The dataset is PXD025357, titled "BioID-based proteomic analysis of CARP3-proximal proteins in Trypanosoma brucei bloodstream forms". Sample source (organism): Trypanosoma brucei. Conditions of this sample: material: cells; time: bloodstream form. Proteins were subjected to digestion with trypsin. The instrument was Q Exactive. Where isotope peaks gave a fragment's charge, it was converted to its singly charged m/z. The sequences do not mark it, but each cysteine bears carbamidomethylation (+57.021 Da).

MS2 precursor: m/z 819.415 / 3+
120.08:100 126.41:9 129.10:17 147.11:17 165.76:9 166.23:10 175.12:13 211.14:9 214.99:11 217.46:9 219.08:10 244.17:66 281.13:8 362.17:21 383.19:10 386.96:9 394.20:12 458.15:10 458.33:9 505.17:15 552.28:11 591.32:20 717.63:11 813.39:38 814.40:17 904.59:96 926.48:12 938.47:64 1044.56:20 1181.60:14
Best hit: [+42.0106]-THLSAFGGLFSDPPLVSTDIDPK, 0.90
Modified residues: acetylation on the N-terminus
Formula: C112H170N26O36
Calculated mass: 2455.2271 Da
Share of listed intensity explained: 46%
Backbone bonds with an ion: 8 of 22
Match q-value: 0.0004
Order taken from the database: T1-H2, S4-A5, F6-G8, F10-D12, P13-D21
Interpreted peaks: immonium F 120.08, y1-H2O 129.10, y1 147.11, int. PL 211.14, y2 244.17, b2 281.13, b3 394.20, b5 552.28, y11++ 591.32, b8 813.39, b9 926.48